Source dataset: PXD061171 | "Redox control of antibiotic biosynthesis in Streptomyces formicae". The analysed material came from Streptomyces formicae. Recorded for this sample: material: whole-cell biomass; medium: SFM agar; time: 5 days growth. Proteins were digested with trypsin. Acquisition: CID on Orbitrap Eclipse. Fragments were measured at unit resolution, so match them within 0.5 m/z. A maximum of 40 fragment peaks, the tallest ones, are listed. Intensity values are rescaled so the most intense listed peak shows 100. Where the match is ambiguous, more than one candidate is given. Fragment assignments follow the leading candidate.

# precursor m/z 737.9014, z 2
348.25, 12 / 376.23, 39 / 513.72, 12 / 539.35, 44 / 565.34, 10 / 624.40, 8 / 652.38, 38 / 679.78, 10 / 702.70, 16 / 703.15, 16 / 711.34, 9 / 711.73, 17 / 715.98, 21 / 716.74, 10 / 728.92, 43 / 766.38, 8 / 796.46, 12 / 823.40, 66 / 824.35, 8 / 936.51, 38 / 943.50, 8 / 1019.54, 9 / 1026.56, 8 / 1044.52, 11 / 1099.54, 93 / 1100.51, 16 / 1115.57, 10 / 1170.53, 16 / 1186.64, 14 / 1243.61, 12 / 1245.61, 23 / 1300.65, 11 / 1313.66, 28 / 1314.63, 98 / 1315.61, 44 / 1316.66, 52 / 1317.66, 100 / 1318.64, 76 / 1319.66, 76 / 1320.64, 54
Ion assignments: {"766.38": "y8", "823.40": "y9", "936.51": "y10", "1099.54": "y11", "376.23": "b1", "539.35": "b2", "652.38": "b3", "796.46": "b5", "943.50": "b6", "1044.52": "b7", "1115.57": "b8", "1186.64": "b9", "1243.61": "b10", "1300.65": "b11", "1026.56": "b7-H2O", "348.25": "a1", "624.40": "a3", "728.92": "precursor-H2O^2+", "824.35": "y9 isotope", "1100.51": "y11 isotope"}
Top hit: (tmtpro)-AYIGSFTAAGGR (secure)
Monoisotopic mass: 1473.7901 Da
Intensity explained: 42%
Backbone bonds with an ion: 11 of 11
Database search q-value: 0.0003
From protein: Putative secreted protein (KY5_0970c, A0A291Q3A0)
Protein positions: 10-21
Measured neutral mass: 1473.788 Da